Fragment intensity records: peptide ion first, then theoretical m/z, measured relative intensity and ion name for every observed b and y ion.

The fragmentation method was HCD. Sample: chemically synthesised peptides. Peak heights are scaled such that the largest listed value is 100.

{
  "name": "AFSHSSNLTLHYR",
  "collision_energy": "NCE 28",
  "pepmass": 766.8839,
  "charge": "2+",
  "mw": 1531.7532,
  "peaks": [[175.119, 16, "y1"], [219.113, 9, "b2"], [306.145, 4, "b3"], [338.182, 19, "y2"], [443.204, 23, "b4"], [475.241, 29, "y3"], [530.236, 24, "b5"], [545.786, 6, "y9^2"], [588.325, 16, "y4"], [614.315, 67, "y10^2"], [617.268, 4, "b6"], [657.831, 69, "y11^2"], [689.373, 24, "y5"], [731.365, 14, "y12^2"], [802.457, 11, "y6"], [844.395, 12, "b8"], [916.500, 19, "y7"], [945.442, 5, "b9"], [1003.532, 60, "y8"], [1058.526, 8, "b10"], [1090.564, 100, "y9"], [1195.585, 10, "b11"], [1227.623, 12, "y10"], [1314.655, 15, "y11"]]
}

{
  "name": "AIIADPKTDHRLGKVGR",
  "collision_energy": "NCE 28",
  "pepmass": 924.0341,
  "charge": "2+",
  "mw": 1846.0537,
  "peaks": [[175.119, 1, "y1"], [185.128, 1, "b2"], [232.140, 1, "y2"], [298.213, 1, "b3"], [331.209, 1, "y3"], [461.788, 5, "y8^2"], [484.277, 1, "b5"], [629.409, 1, "y6"], [682.399, 100, "y12^2"], [739.913, 1, "y13^2"], [775.432, 1, "y14^2"], [808.468, 1, "b15^2"], [810.472, 1, "b8"], [831.974, 1, "y15^2"], [922.569, 20, "y8"], [925.499, 17, "b9"], [1037.596, 1, "y9"]]
}

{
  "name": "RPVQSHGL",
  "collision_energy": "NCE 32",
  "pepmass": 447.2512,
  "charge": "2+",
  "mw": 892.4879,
  "peaks": [[132.102, 6, "y1"], [189.123, 16, "y2"], [254.161, 5, "b2"], [326.182, 20, "y3"], [353.193, 72, "b6^2"], [381.704, 61, "b7^2"], [413.214, 6, "y4"], [481.288, 41, "b4"], [568.320, 100, "b5"], [705.379, 15, "b6"], [737.394, 10, "y7"], [762.401, 6, "b7"]]
}

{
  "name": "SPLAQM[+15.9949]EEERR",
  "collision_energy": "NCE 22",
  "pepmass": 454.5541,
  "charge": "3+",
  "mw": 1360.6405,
  "peaks": [[166.114, 3, "y2^2"], [175.119, 1, "y1"], [185.092, 19, "b2"], [230.635, 3, "y3^2"], [295.156, 1, "y4^2"], [298.176, 9, "b3"], [331.220, 1, "y2"], [359.678, 1, "y5^2"], [369.213, 4, "b4"], [460.263, 1, "y3"], [497.225, 21, "y7^2"], [532.743, 76, "y8^2"], [589.285, 100, "y9^2"], [594.272, 1, "b10^2"], [637.812, 12, "y10^2"], [773.350, 1, "b7"], [1031.435, 1, "b9"]]
}

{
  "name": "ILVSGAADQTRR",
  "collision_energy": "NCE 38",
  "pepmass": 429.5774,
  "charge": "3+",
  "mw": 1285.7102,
  "peaks": [[175.119, 59, "y1"], [216.638, 1, "y3^2"], [227.175, 46, "b2"], [280.667, 68, "y4^2"], [326.244, 2, "b3"], [331.220, 2, "y2"], [338.180, 6, "y5^2"], [373.699, 9, "y6^2"], [409.217, 10, "y7^2"], [437.728, 26, "y8^2"], [481.244, 100, "y9^2"], [530.778, 83, "y10^2"], [560.326, 10, "y4"], [587.320, 27, "y11^2"], [675.353, 3, "y5"], [746.390, 4, "y6"], [817.427, 1, "y7"], [855.457, 2, "b9"], [874.449, 6, "y8"], [956.505, 3, "b10"], [961.481, 5, "y9"]]
}

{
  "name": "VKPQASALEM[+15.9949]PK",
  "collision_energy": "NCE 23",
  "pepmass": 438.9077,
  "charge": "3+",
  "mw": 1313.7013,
  "peaks": [[228.171, 19, "b2"], [244.166, 19, "y2"], [262.663, 15, "b5^2"], [306.179, 15, "b6^2"], [317.167, 48, "y5^2"], [341.698, 9, "b7^2"], [352.686, 11, "y6^2"], [391.201, 21, "y3"], [520.244, 100, "y4"], [524.319, 14, "b5"], [536.279, 9, "b10^2"], [544.276, 78, "y10^2"], [608.324, 29, "y11^2"], [611.351, 11, "b6"], [633.328, 86, "y5"], [682.388, 38, "b7"], [704.365, 66, "y6"], [791.397, 24, "y7"], [862.434, 10, "y8"]]
}